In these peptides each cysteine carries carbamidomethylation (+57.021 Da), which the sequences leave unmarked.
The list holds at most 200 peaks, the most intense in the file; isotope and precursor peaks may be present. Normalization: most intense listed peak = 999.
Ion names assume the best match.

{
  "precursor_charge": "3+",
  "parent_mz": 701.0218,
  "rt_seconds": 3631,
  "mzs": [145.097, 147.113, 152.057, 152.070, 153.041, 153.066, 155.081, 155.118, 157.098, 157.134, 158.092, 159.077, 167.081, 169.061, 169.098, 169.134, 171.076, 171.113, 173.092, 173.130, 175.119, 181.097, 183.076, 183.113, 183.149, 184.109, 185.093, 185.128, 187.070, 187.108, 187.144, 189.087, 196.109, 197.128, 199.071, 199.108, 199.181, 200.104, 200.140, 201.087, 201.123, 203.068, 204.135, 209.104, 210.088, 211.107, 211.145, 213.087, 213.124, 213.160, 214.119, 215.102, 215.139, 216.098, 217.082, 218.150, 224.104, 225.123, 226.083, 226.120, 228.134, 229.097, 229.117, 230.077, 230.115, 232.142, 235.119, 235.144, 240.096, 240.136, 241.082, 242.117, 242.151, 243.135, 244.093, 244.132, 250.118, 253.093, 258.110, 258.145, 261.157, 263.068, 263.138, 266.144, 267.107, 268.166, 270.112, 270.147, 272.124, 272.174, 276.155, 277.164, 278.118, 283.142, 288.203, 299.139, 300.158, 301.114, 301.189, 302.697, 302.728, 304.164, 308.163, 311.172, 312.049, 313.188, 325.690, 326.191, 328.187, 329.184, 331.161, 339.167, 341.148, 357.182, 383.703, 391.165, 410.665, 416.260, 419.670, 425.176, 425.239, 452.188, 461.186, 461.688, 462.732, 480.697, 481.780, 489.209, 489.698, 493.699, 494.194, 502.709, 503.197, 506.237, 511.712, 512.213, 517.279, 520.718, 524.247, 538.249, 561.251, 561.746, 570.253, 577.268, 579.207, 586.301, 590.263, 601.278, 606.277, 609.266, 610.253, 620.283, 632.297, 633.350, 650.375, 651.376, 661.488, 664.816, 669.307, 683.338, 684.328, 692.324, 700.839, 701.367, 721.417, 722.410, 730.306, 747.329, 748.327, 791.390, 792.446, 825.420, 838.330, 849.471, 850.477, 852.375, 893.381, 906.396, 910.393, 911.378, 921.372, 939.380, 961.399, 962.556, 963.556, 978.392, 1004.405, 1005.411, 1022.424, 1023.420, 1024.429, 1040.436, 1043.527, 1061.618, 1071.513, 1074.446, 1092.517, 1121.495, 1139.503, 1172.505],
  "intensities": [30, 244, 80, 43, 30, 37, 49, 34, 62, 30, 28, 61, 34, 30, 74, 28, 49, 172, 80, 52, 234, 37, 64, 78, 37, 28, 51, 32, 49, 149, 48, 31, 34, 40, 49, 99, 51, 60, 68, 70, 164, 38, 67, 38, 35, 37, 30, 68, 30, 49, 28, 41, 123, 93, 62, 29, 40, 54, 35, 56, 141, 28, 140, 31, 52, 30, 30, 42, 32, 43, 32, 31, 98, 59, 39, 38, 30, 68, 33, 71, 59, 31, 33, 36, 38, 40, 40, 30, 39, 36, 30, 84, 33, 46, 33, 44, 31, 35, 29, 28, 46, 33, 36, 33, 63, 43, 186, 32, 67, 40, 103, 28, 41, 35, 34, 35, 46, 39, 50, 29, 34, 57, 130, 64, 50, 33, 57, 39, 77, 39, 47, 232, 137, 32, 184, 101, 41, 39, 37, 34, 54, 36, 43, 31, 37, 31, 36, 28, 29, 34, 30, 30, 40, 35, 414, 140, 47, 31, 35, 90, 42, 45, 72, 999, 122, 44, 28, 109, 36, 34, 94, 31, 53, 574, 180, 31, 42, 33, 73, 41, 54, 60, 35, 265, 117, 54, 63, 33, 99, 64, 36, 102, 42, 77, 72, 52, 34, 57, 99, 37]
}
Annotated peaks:
ion	m/z
y1-NH3	158.092
int(AS)	159.077
int(PA)	169.098
a2	171.113
int(TV-CO)	173.130
y1	175.119
b2-H2O	181.097
int(TV-H2O)	183.113
b2	199.108
int(GAA)	200.104
int(TV)	201.123
int(VL)	213.160
int(NT)	216.098
int(DN)	230.077
int(PH)	235.119
int(AAP)	240.136
a3	242.151
int(HD)	253.093
b3	270.147
y4++	277.164
y2	288.203
int(LGAA)	313.188
y5++	325.690
y5++ isotope	326.191
a4	329.184
b4-H2O	339.167
b4	357.182
b8-H2O++	410.665
y3	416.260
b8++	419.670
y8++	425.239
b9-H2O++	461.186
b9-H2O++ isotope	461.688
y9++	481.780
b10-H2O++	511.712
b10-H2O++ isotope	512.213
b10++	520.718
b11-H2O++	561.251
b11-NH3++	561.746
b11++	570.253
b6	609.266
y5-NH3	633.350
y5	650.375
y5 isotope	651.376
y6	721.417
y7	792.446
b8	838.330
y8	849.471
y8 isotope	850.477
b9-H2O	921.372
b9	939.380
y9	962.556
y9 isotope	963.556
b10-H2O	1022.424
b10-H2O isotope	1023.420
b10-H2O 2nd isotope	1024.429
b10	1040.436
y10	1061.618
b11-H2O	1121.495
b11	1139.503
Call: TPASHDDNTTVLGAAPHQIR
Chance of being right: 99%
Modifications: none
Precursor mass error: +4.2 ppm
From protein: Ubiquitin-like modifier-activating enzyme ATG7 (atg-7, G5EBK4)
Organism: Caenorhabditis elegans
Precursor neutral mass: 2100.044 Da

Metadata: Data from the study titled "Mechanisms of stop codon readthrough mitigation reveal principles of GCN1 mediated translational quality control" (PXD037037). Species in the dataset: Caenorhabditis elegans and Homo sapiens. Protease used: trypsin. Instrument used: Q Exactive HF. Fragmentation used: HCD.